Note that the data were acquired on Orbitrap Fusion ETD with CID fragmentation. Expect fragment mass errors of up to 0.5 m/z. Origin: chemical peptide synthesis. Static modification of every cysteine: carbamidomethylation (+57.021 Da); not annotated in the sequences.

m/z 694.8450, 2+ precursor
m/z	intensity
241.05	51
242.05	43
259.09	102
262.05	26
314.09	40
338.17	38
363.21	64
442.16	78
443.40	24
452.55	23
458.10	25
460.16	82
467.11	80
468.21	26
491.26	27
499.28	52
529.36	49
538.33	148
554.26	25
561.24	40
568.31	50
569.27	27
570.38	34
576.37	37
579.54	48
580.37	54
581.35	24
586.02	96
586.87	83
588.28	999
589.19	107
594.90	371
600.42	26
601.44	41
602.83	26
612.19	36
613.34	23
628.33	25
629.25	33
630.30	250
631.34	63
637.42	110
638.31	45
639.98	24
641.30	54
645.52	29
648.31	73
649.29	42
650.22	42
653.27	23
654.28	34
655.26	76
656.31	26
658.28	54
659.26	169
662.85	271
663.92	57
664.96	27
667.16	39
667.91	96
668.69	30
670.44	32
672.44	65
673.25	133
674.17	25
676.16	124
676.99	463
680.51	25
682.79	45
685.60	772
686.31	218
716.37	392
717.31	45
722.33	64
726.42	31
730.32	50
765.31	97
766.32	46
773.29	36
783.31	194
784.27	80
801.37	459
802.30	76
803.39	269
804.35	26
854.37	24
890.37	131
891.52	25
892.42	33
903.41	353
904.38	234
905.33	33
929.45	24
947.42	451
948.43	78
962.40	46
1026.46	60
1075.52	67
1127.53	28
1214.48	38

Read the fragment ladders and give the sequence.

The neutral mass of the precursor (m/z 694.8450, 2+) is 1387.675 Da.

Take water plus a proton (19.018) as the start and read the y series from the C-terminus:
y2 262.05: +243.03 = a gap, perhaps D + K/Q, or E + N, or G + W, or R + S
y3 363.21: +101.16 = T
y4 491.26: +128.05 = K/Q
y5 588.28: +97.02 = P
y(n) 716.37: +128.09 = a gap, perhaps K/Q, or A + G
y(n) 803.39: +87.02 = S
y(n) 890.37: +86.98 = S
y(n) 947.42: +57.05 = G
y(n) 1075.52: +128.10 = K/Q
Gap between the last y ion and the whole peptide (MH+): 313.16 = a stretch that the mass alone does not identify

b ions: N-terminus first, starting mass one proton (1.007):
b(n) 314.09: +313.08 = a stretch that the mass alone does not identify
b(n) 442.16: +128.07 = K/Q
b(n) 499.28: +57.12 = G
b(n) 673.25: +173.97 = maybe S + S
b(n) 730.32: +57.07 = G
b(n) 801.37: +71.05 = A
b(n) 1026.46: +225.09 = a gap, perhaps K/Q + P
b(n) 1127.53: +101.07 = T
b(n) 1214.48: +86.95 = S
Gap from the last b ion to MH+ - H2O: 156.19 = R

From these steps alone: [gap 313.08](K/Q)GSSGAP(K/Q)TSR.

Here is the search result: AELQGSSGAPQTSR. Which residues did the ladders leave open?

Gap 313.08 -> AEL (313.164)
Peptide mass: 1387.669 Da (calculated).

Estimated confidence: high, 99%
Fragment ions: y2 at 262.05 | y3 at 363.21 | y4 at 491.26 | y5 at 588.28 | y7 at 716.37 | y8 at 803.39 | y9 at 890.37 | y10 at 947.42 | y11 at 1075.52 | y11^2 at 538.33 | y12^2 at 594.90 | b3 at 314.09 | b4 at 442.16 | b5 at 499.28 | b7 at 673.25 | b8 at 730.32 | b9 at 801.37 | b11 at 1026.46 | b12 at 1127.53 | b13 at 1214.48 | y6-H2O at 641.30 | y10-H2O at 929.45 | b6-H2O at 568.31 | b7-H2O at 655.26 | b9-H2O at 783.31 | y6 or y13^2 at 659.26 | precursor-H2O^2 at 685.60 | y5 isotope at 589.19 | b7 isotope at 674.17 | y7 isotope at 717.31 | b9 isotope at 802.30 | y8 isotope at 804.35 | y9 isotope at 891.52 | y10 isotope at 948.43